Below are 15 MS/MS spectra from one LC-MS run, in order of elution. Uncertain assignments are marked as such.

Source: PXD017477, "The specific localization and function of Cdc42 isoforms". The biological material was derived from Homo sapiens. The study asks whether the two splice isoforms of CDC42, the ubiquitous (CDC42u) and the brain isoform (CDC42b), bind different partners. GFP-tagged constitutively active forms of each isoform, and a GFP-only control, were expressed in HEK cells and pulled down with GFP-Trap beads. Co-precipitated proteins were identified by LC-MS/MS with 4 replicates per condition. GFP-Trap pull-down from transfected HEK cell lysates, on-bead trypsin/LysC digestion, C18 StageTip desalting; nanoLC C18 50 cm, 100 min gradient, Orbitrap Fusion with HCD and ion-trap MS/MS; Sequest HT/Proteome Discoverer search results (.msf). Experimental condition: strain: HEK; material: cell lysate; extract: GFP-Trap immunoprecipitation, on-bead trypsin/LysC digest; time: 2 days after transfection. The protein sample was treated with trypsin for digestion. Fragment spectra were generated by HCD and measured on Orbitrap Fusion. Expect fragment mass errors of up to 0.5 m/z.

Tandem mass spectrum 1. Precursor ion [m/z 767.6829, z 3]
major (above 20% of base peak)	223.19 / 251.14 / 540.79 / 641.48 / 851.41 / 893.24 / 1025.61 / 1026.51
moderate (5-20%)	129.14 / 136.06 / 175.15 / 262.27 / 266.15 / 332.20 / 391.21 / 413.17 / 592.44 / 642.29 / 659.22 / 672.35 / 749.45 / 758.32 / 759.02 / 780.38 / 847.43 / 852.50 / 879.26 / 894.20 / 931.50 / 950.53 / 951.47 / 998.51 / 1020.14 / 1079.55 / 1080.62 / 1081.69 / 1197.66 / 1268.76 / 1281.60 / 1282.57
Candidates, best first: {"HILEDSCAELGESKEHMESR isolated at M+1": 0.90}
Neutral mass: 2300.027 Da (M+1 peak)
Matched peaks:
* 175.15 = y1
* 223.19 = a2
* 251.14 = b2
* 262.27 = y2
* 391.21 = y3
* 659.22 = y5
* 780.38 = b7-18
* 851.41 = b8-18
* 852.50 = b8-18 M+1
* 998.51 = b9
* 1020.14 = b18(2+)
* 1025.61 = y18(2+)

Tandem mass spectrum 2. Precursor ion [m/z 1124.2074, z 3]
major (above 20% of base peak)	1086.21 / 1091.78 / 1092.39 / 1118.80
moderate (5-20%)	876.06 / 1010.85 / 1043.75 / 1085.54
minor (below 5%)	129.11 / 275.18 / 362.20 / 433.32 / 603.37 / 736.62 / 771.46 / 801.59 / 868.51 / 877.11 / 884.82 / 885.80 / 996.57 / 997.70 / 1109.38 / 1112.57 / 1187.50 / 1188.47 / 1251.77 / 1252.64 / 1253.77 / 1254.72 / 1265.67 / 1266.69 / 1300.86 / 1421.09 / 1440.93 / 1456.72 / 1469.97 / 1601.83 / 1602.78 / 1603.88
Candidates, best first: unidentified
Neutral mass: 3369.600 Da

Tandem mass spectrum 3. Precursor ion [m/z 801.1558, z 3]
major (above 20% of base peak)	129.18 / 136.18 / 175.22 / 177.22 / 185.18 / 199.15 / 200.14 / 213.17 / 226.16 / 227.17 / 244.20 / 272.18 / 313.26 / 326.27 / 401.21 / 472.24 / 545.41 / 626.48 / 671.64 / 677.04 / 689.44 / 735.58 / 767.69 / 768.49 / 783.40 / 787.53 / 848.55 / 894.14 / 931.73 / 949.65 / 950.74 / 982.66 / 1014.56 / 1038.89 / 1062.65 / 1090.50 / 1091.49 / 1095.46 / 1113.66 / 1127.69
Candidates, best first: {"VLLLTGKPKPAGVLGAVNKPLSATG": 0.90}
Elemental formula: C110H193N29O30
Neutral mass: 2400.446 Da
Matched peaks:
* 177.22 = y2
* 185.18 = a2
* 213.17 = b2
* 326.27 = b3
* 545.41 = y6
* 768.49 = y24(3+)
* 787.53 = y8
* 894.14 = y19-18(2+)
* 931.73 = y20(2+)
* 1014.56 = y11
* 1038.89 = y22(2+)
* 1095.46 = y23(2+)
* 1113.66 = b23(2+)
* 1127.69 = y12

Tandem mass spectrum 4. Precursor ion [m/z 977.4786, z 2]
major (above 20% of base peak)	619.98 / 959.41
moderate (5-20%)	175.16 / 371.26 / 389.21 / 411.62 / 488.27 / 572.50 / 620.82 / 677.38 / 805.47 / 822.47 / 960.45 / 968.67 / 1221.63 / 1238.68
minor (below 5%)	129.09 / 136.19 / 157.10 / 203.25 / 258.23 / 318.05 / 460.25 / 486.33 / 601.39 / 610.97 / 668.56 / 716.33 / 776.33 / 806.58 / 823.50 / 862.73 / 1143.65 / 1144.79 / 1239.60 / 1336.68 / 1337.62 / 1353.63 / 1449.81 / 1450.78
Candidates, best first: {"MVSAVLN(deam)GMLDQSFRER": 0.99}
Elemental formula: C82H136N24O27S2
Neutral mass: 1952.943 Da
Matched peaks:
* 157.10 = y1-18
* 175.16 = y1
* 203.25 = a2
* 318.05 = b3
* 371.26 = b4-18
* 389.21 = b4
* 488.27 = b5
* 601.39 = b6
* 610.97 = y10-18(2+)
* 619.98 = y10(2+)
* 677.38 = y5-17 or y11(2+)
* 716.33 = b7
* 805.47 = y6-17
* 806.58 = y6-17 M+1
* 822.47 = y6
* 823.50 = y6 M+1
* 968.67 = p-18(2+)
* 1221.63 = y10-17
* 1238.68 = y10
* 1239.60 = y10 M+1
* 1336.68 = y11-17
* 1353.63 = y11
* 1449.81 = y12-17
* 1450.78 = y12-17 M+1

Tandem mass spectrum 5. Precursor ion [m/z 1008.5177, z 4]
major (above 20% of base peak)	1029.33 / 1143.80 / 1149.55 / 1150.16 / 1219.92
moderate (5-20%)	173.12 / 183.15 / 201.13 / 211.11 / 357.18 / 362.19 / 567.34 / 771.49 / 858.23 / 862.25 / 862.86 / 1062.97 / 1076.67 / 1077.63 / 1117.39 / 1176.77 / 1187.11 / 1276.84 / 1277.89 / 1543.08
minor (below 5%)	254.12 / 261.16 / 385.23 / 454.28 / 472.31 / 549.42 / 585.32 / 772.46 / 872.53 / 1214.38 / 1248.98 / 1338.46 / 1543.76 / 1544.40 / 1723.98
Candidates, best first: {"TVSSPIPYTPSPSSSRPISPGLSYASHTVGFTPPTSLTR isolated at M+1": 0.25, "anything else": 0.75}
Neutral mass: 4030.042 Da (M+1 peak)
Matched peaks:
* 173.12 = a2
* 183.15 = b2-18
* 201.13 = b2
* 357.18 = b4-18
* 454.28 = b5-18
* 472.31 = b5
* 567.34 = b6-18
* 585.32 = b6
* 771.49 = y7
* 772.46 = y7 M+1
* 872.53 = y8
* 1029.33 = y30(3+)
* 1062.97 = y31(3+)
* 1076.67 = y10
* 1077.63 = y10 M+1
* 1149.55 = y33(3+)
* 1187.11 = y34(3+)
* 1276.84 = y12
* 1543.08 = y30(2+)

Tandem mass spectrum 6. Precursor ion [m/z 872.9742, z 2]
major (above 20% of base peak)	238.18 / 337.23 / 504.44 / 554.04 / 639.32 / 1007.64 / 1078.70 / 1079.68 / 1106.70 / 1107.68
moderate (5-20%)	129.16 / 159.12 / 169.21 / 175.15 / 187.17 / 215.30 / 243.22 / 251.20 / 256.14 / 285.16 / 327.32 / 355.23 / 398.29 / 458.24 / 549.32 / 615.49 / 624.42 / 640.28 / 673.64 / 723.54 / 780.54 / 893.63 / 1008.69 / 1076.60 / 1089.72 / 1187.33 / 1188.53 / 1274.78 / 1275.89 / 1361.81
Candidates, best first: {"RPLVASVGLNVPASVCY": 0.90}
Neutral mass: 1743.934 Da
Matched peaks:
* 129.16 = a1
* 285.16 = y2
* 504.44 = b10(2+)
* 554.04 = b11(2+)
* 624.42 = b6
* 639.32 = y6
* 640.28 = y6 M+1
* 723.54 = b7
* 780.54 = b8
* 893.63 = b9
* 1007.64 = b10
* 1008.69 = b10 M+1
* 1078.70 = a11
* 1089.72 = b11-17
* 1106.70 = b11
* 1107.68 = b11 M+1
* 1274.78 = b13
* 1275.89 = b13 M+1
* 1361.81 = b14

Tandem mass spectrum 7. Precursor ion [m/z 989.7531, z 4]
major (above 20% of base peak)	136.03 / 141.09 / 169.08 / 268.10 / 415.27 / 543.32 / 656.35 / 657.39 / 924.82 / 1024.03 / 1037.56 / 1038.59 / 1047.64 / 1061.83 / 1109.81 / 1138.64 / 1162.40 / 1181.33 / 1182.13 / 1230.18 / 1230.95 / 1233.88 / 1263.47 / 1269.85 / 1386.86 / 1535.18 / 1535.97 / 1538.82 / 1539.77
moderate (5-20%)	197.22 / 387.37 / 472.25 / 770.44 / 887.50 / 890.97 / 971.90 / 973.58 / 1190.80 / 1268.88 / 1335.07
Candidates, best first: {"APVFGASWAPLSPHASGSLPSVYHPYIQ(deam)PQGVPPAESR": 0.45, "APVFGASWAPLSPHASGSLPSVYHPYIQPQGVPPAESR isolated at M+1": 0.25, "APVFGASWAPLSPHASGSLPSVYHPYIQPQ(deam)GVPPAESR": 0.15, "anything else": 0.15}
Neutral mass: 3954.983 Da
Matched peaks (best match):
* 136.03 = immonium Y
* 141.09 = a2
* 169.08 = b2
* 268.10 = b3
* 415.27 = b4
* 472.25 = b5
* 543.32 = b6
* 656.35 = y6
* 657.39 = y6 M+1
* 770.44 = y14(2+)
* 887.50 = b9
* 924.82 = y26(3+) or b27-18(3+)
* 1024.03 = y29(3+)
* 1037.56 = y10
* 1038.59 = y10 M+1
* 1047.64 = y30(3+)
* 1061.83 = y19(2+)
* 1109.81 = y31(3+) or y20-18(2+)
* 1138.64 = y32(3+)
* 1162.40 = y21(2+) or y33(3+)
* 1181.33 = y34(3+)
* 1190.80 = y22(2+)
* 1233.88 = y23(2+)
* 1263.47 = y36(3+)
* 1269.85 = y24(2+)
* 1386.86 = y26(2+)
* 1535.18 = y29(2+)
* 1539.77 = y14

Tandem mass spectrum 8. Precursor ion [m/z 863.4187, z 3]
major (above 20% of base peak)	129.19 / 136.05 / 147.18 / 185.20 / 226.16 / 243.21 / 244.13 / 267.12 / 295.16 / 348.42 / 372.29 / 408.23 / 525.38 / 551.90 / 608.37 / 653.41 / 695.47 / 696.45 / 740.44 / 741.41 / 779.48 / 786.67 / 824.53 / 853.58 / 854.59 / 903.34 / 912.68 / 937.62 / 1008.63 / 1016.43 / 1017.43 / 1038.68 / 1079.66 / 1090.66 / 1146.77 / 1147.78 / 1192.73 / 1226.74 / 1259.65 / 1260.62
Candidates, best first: {"M(ox)FLGDN(deam)AHLSIINEYLSQSYQK": 0.50, "M(ox)FLGDNAHLSIIN(deam)EYLSQSYQK": 0.30, "M(ox)FLGDNAHLSIINEYLSQSYQK isolated at M+1": 0.05, "anything else": 0.15}
Neutral mass: 2587.234 Da
Matched peaks (best match):
* 129.19 = y1-18
* 136.05 = immonium Y
* 147.18 = y1
* 267.12 = a2
* 295.16 = b2
* 348.42 = b6(2+)
* 408.23 = b3
* 525.38 = y4
* 653.41 = y5
* 695.47 = b6
* 696.45 = b6 M+1
* 740.44 = y6
* 741.41 = y6 M+1
* 786.67 = b14(2+) or y13(2+)
* 853.58 = y7
* 854.59 = y7 M+1
* 903.34 = b8
* 1016.43 = y8 or b9
* 1147.78 = y20(2+)
* 1259.65 = y10
* 1260.62 = y10 M+1

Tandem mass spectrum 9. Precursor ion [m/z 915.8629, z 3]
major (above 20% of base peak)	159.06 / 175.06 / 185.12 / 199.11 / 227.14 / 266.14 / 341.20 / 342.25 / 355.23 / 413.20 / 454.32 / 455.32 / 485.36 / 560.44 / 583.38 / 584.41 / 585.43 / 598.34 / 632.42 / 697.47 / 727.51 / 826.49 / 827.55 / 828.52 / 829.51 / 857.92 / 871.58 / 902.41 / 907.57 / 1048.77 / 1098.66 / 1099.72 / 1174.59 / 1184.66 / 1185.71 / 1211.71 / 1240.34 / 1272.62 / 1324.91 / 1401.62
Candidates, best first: {"HQLASISSPVVTSLLINLGSPVKEVR isolated at M+1": 0.90}
Elemental formula: C122H210N34O37
Neutral mass: 2744.567 Da (M+1 peak)
Matched peaks:
* 175.06 = y1
* 266.14 = b2
* 560.44 = b11(2+)
* 727.51 = y6
* 827.55 = y24(3+)
* 871.58 = y8
* 1098.66 = y10
* 1099.72 = y10 M+1
* 1211.71 = y11
* 1240.34 = y24(2+)
* 1324.91 = y12

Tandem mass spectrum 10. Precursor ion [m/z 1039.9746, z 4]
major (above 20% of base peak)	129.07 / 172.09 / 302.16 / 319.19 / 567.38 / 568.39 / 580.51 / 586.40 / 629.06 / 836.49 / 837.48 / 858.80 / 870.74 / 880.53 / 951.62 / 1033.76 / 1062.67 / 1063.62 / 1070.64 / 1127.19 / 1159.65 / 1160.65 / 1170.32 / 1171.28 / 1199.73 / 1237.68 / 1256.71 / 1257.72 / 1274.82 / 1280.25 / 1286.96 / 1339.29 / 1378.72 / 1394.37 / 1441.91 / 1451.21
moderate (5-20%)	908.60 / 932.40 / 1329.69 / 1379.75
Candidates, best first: {"NGFQDSPCEDEWESRFYFHPISDLPPPEPYVQTTK isolated at M+1": 0.85, "anything else": 0.15}
Neutral mass: 4155.869 Da (M+1 peak)
Matched peaks:
* 129.07 = y1-18
* 172.09 = b2
* 302.16 = b3-17
* 319.19 = b3
* 580.51 = y10(2+)
* 629.06 = y11(2+)
* 836.49 = y7
* 1033.76 = y18(2+)
* 1062.67 = y9
* 1063.62 = y9 M+1
* 1159.65 = y10
* 1160.65 = y10 M+1
* 1170.32 = y29(3+)
* 1237.68 = y31(3+)
* 1256.71 = y11
* 1257.72 = y11 M+1
* 1280.25 = y32(3+)
* 1394.37 = b23(2+)
* 1441.91 = b24-18(2+)

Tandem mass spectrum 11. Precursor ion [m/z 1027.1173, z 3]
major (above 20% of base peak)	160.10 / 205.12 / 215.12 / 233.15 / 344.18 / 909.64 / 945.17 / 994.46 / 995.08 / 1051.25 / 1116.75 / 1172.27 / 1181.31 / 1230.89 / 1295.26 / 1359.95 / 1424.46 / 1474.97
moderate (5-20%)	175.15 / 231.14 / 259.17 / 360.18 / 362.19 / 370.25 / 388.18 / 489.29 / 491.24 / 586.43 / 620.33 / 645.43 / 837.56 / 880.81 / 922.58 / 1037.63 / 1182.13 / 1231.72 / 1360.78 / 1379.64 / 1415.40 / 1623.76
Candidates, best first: {"MTEEEVEMLVAGHEDSN[-17.0265]GCINYEELVR": 0.35, "anything else": 0.65}
Neutral mass: 3078.330 Da
Matched peaks:
* 175.15 = y1
* 205.12 = a2
* 215.12 = b2-18
* 233.15 = b2
* 344.18 = b3-18
* 360.18 = b6(2+)
* 362.19 = b3
* 370.25 = y3-17
* 491.24 = b4
* 620.33 = b5
* 645.43 = y5
* 880.81 = y15(2+)
* 909.64 = y16(2+)
* 922.58 = y7
* 945.17 = y17(2+)
* 994.46 = y18(2+)
* 1051.25 = y19(2+)
* 1116.75 = y20(2+)
* 1172.27 = y21-18(2+)
* 1181.31 = y21(2+)
* 1230.89 = y22(2+)
* 1295.26 = y23(2+)
* 1359.95 = y24(2+)
* 1379.64 = y12
* 1415.40 = y25-18(2+)
* 1424.46 = y25(2+)
* 1474.97 = y26(2+)
* 1623.76 = y14

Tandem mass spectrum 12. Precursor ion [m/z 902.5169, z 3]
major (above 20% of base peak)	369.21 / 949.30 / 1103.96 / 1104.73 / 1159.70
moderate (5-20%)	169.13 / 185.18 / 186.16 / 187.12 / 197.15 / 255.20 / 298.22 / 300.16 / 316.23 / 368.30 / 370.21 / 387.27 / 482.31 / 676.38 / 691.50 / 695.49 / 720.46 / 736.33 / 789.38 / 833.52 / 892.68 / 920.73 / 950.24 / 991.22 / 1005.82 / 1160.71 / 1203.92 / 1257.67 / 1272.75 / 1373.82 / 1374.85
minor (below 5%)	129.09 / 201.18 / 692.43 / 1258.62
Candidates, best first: {"NAISLPVIGGPQ(deam)ALTLPTAQAPPKPPR": 0.65, "N(deam)AISLPVIGGPQALTLPTAQAPPKPPR": 0.20, "anything else": 0.15}
The peaks do not settle the modification site.
Neutral mass: 2704.529 Da
Matched peaks (best match):
* 169.13 = b2-17
* 185.18 = y3(2+)
* 186.16 = b2
* 255.20 = y2-17
* 368.30 = b4-18
* 369.21 = y3
* 370.21 = y3 M+1
* 482.31 = b5-17
* 691.50 = y6
* 692.43 = y6 M+1
* 695.49 = b7
* 892.68 = y17(2+)
* 949.30 = y19(2+)
* 1005.82 = y20(2+)
* 1103.96 = y22(2+)
* 1159.70 = y11
* 1272.75 = y12
* 1373.82 = y13
* 1374.85 = y13 M+1

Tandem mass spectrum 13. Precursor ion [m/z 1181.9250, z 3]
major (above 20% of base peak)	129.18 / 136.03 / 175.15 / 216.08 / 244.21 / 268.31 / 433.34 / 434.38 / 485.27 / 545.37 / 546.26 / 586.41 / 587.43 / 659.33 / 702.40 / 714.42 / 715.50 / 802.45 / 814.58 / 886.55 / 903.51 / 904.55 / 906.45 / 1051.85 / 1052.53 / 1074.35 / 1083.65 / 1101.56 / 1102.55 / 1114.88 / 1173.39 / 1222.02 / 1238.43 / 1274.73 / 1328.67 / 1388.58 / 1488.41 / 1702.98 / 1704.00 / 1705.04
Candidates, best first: {"LGCSPANGNSTVPSLPDNNALFVTAAQTSGLPSSVR isolated at M+1": 0.85, "anything else": 0.15}
Neutral mass: 3542.753 Da (M+1 peak)
Matched peaks:
* 175.15 = y1
* 545.37 = y5
* 715.50 = y7
* 802.45 = y8
* 886.55 = y9-17
* 903.51 = y9
* 1101.56 = b12
* 1102.55 = y11
* 1173.39 = y23(2+)
* 1222.02 = y24(2+)
* 1274.73 = y13

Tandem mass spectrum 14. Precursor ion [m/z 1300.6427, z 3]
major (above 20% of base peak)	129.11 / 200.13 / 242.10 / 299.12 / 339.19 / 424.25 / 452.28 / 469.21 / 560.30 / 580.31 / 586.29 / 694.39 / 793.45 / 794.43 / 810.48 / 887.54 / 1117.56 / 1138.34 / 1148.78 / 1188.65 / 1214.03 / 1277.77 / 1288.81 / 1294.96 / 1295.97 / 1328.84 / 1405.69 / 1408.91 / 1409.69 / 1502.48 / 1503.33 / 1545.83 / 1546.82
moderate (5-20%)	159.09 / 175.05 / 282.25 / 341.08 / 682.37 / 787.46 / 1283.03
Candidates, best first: {"QAVGIQNVSWNYDQSAVVATLHLSEATENNVAWQR isolated at M+1": 0.50, "QAVGIQNVSWN(deam)YDQSAVVATLHLSEATENNVAWQR": 0.15, "QAVGIQNVSWNYDQ(deam)SAVVATLHLSEATENNVAWQR": 0.15, "anything else": 0.20}
Neutral mass: 3898.906 Da (M+1 peak)
Matched peaks (best match):
* 159.09 = immonium W
* 175.05 = y1
* 200.13 = b2
* 282.25 = b3-17
* 299.12 = b3
* 339.19 = b4-17
* 452.28 = b5-17
* 469.21 = b5
* 560.30 = y4
* 580.31 = b6-17
* 694.39 = b7-17
* 793.45 = b8-17
* 794.43 = b8-17 M+1
* 810.48 = b8
* 887.54 = y7
* 1117.56 = y9
* 1148.78 = y21(2+)
* 1188.65 = y10
* 1283.03 = b24-18(2+) or b24-17(2+)
* 1408.91 = y25(2+)

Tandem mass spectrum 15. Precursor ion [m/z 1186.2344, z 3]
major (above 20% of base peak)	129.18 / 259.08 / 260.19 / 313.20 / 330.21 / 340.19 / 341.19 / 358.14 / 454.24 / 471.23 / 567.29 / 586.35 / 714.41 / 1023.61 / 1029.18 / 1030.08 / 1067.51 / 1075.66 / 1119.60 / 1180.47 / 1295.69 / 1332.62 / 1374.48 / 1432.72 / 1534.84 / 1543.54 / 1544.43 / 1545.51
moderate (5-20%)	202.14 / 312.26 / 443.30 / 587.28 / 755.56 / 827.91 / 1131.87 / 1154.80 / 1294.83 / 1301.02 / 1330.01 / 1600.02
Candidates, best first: {"SNGVLPELFQCHGTADELVLHSWAEETNSMLK isolated at M+1": 0.75, "SNGVLPELFQ[+0.9840]CHGTADELVLHSWAEETNSMLK": 0.10, "anything else": 0.15}
The extra dalton could be deamidation or an isotope peak.
Neutral mass: 3555.681 Da (M+1 peak)
Matched peaks (best match):
* 129.18 = y1-18
* 202.14 = b2
* 259.08 = b3
* 260.19 = y2
* 358.14 = b4
* 443.30 = a5
* 454.24 = b5-17
* 471.23 = b5
* 1029.18 = y27(3+)
* 1295.69 = y11
* 1432.72 = y12
* 1543.54 = y27(2+)
* 1600.02 = y28(2+)